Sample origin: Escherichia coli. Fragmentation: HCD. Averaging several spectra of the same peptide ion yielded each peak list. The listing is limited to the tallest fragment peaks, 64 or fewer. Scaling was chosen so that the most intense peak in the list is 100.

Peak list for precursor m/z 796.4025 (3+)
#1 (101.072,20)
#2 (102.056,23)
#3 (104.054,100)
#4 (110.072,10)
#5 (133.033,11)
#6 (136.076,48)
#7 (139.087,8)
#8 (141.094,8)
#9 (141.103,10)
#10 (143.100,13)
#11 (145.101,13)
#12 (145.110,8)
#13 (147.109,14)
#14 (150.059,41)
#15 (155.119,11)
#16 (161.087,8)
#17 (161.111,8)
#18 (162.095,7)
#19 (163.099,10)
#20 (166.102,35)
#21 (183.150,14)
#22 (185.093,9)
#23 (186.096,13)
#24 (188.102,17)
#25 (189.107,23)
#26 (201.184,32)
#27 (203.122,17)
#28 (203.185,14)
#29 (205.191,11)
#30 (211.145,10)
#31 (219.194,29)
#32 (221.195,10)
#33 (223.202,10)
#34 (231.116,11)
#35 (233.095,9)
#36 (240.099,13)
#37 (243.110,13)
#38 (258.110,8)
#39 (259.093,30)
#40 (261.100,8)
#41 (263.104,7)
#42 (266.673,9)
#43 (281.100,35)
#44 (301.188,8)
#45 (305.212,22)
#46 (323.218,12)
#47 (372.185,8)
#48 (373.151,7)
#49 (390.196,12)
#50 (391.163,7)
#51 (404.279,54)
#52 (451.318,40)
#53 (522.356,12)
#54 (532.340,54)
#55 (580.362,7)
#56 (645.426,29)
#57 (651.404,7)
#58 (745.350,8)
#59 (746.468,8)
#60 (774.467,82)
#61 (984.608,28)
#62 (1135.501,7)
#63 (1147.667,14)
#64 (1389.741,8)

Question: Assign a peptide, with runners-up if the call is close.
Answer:
* (itraq8)-VQIEPLYNQEQFDVVMM, probability 99%

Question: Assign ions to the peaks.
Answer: 150.059 y1 +M | 281.100 y2 +M | 404.279 b1 +(itraq8)-V | 532.340 b2 +Q | 645.426 b3 +I | 774.467 b4 +E | 984.608 b6 +PL | 1147.667 b7 +Y | 746.468 a4 | 183.150 int(PL-CO) | 203.122 int(VM-CO) | 211.145 int(PL) | 231.116 int(VM) | 240.099 int(QE-H2O) | 243.110 int(NQ) | 258.110 int(QE) | 263.104 int(FD) | 391.163 int(QFD) | 745.350 int(PLYNQE) | 101.072 Q immonium | 102.056 E immonium | 104.054 M immonium | 136.076 Y immonium | 305.212 cleaved tag

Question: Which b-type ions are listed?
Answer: b1, b2, b3, b4, b6 and b7.

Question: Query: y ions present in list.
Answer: y1 and y2.